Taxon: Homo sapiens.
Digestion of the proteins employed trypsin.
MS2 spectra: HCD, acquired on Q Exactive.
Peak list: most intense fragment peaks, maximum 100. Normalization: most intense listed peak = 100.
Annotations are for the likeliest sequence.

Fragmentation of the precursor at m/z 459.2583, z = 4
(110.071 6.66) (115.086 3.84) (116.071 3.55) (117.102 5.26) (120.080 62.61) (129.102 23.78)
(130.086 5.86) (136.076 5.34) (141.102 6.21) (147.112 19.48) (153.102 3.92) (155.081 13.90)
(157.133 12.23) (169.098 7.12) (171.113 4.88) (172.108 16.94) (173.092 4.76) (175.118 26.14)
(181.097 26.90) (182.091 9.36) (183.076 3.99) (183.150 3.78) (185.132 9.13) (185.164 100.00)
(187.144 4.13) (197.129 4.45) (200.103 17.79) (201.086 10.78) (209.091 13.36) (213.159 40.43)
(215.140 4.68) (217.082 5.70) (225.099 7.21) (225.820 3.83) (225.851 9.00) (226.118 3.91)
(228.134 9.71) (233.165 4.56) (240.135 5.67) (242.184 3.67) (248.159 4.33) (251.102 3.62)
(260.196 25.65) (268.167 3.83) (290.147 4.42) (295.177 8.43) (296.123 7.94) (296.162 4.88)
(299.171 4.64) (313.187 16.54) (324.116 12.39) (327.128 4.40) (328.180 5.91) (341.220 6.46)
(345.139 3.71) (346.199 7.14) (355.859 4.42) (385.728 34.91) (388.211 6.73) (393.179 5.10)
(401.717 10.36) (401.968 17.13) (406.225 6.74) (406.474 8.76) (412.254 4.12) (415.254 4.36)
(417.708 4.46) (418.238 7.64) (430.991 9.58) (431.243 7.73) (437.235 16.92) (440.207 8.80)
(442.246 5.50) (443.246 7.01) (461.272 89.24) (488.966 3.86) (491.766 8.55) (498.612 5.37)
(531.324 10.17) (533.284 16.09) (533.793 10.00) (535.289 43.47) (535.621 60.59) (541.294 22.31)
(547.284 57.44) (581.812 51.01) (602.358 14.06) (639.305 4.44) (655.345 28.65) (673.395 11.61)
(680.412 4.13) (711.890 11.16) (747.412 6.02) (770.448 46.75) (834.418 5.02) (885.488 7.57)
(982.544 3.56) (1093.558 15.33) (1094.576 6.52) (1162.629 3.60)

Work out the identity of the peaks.
175.12 → y1
290.15 → y2
418.24 → y3
531.32 → y4
602.36 → y5
673.40 → y6
770.45 → y7
385.73 → y7²⁺
885.49 → y8
443.25 → y8²⁺
982.54 → y9
491.77 → y9²⁺
328.18 → y9³⁺
533.28 → y10²⁺
355.86 → y10³⁺
1162.63 → y11
581.81 → y11²⁺
388.21 → y11³⁺
655.35 → y12²⁺
437.24 → y12³⁺
711.89 → y13²⁺
747.41 → y14²⁺
498.61 → y14³⁺
541.29 → y15³⁺
406.23 → y15⁴⁺
430.99 → y16⁴⁺
213.16 → b2
341.22 → b3
412.25 → b4
185.16 → a2
141.10 → int(PA-CO)
153.10 → int(PT[-18.0106]-CO)
169.10 → int(PA)
172.11 → int(QA-CO)
181.10 → int(PT[-18.0106])
200.10 → int(QA)
228.13 → int(VQ)
240.14 → int(PAA)
242.18 → int(LK)
296.12 → int(T[-18.0106]PD)
299.17 → int(VQA)
313.19 → int(QAI)
393.18 → int(PT[-18.0106]PD)
120.08 → immonium F
406.47 → y15⁴⁺+i
431.24 → y16⁴⁺+i

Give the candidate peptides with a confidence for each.
LVQAIFPT[-18.0106]PDPAALKDR (confidence 0.90)